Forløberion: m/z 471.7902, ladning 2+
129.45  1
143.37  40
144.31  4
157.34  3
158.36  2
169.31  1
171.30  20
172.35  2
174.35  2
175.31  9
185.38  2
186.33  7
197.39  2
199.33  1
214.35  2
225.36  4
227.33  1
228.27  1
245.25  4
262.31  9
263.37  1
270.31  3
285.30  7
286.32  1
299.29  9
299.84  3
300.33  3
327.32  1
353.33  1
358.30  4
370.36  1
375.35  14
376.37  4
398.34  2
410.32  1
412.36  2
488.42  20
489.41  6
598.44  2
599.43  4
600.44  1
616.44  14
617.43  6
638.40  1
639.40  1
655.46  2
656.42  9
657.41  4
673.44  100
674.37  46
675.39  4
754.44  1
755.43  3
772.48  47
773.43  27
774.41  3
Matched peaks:
m/z 143.37: a2
m/z 157.34: y1-H2O
m/z 171.30: b2
m/z 175.31: y1
m/z 262.31: y2
m/z 270.31: b3
m/z 299.29: a4
m/z 358.30: y3-NH3
m/z 375.35: y3
m/z 376.37: y3 M+1
m/z 488.42: y4
m/z 489.41: y4 M+1
m/z 599.43: y5-NH3
m/z 600.44: y5-NH3 M+1
m/z 616.44: y5
m/z 617.43: y5 M+1
m/z 655.46: y6-H2O
m/z 656.42: y6-NH3
m/z 657.41: y6-NH3 M+1
m/z 673.44: y6
m/z 674.37: y6 M+1
m/z 772.48: y7
m/z 773.43: y7 M+1
Candidate: GLVGQIISR
Probability correct: 99%
Mods: none
Theoretical neutral mass: 941.5658 Da
Share of listed intensity explained: 84%
Bond coverage: 7 of 8
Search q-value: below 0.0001
From protein: Nucleoside diphosphate kinase (ndk, Q116S1)
Protein positions: 16-24
Precursor neutral mass: 941.566 Da

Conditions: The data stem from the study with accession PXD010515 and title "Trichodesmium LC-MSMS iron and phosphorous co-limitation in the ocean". The biological material was derived from Trichodesmium erythraeum IMS101. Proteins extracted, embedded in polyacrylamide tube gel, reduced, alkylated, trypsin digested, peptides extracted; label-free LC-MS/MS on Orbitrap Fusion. The sample: strain: IMS101. The proteins underwent trypsin digestion. The mass spectrometer was Orbitrap Fusion. Expect fragment mass errors of up to 0.5 m/z.